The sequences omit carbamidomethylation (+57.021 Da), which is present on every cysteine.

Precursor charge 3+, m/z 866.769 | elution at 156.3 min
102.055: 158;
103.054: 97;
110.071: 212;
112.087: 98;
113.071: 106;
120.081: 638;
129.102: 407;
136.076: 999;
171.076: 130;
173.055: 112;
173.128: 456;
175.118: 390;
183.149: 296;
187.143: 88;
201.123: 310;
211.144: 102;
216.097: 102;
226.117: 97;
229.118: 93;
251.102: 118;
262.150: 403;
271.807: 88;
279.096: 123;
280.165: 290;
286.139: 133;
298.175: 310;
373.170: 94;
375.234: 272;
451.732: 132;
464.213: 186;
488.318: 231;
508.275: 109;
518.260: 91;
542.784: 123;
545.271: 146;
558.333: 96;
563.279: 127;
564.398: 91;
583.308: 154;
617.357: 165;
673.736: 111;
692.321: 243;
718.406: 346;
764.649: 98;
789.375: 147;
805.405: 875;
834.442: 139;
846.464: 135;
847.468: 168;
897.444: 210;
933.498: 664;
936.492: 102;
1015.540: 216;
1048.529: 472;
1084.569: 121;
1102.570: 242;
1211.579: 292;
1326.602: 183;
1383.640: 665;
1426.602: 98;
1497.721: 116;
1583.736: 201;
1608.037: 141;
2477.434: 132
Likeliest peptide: YGDKVEIPISLGDYDSQTELLSR
Confidence: very strong, 99%
Calculated monoisotopic mass: 2597.2861 Da | Intensity explained: 77% | Source protein: Uncharacterized protein (Bma-dig-1, A0A4E9F4E4) | Observed mass: 2597.285 Da
Marked peaks:
136.076 imm. Y
805.405 b7
1383.640 y12
933.498 y8
1048.529 y9
173.128 int(IS-CO)
262.150 y2
175.118 y1
718.406 y6
201.123 int(IS)
298.175 int(PIS)
183.149 int(IP-CO)
1211.579 y10
280.165 int(PIS-H2O)
375.234 y3
692.321 b6
1102.570 b10
488.318 y4
1015.540 b9
897.444 y16²⁺
1583.736 y14
464.213 b4
1326.602 y11
617.357 y5
102.055 imm. E
583.308 int(PISLGD)
545.271 b5-H2O
846.464 y7
286.139 int(LGD)
451.732 b8²⁺
563.279 b5
542.784 b10-H2O²⁺
279.096 int(DY)
1084.569 b10-H2O
251.102 int(DY-CO)
173.055 int(GD)
508.275 b9²⁺
216.097 int(SQ)
211.144 int(IP)
112.087 imm. R-NH3
373.170 int(SLGD)
229.118 int(VE)

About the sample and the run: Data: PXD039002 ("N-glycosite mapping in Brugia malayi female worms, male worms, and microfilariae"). Species: Brugia malayi. Sample conditions: material: whole worms; time: adult male; treatment: PNGase F deglycosylation in 18O water; extract: total tryptic peptides (no enrichment). The proteins underwent trypsin digestion. Spectra were acquired on Q Exactive.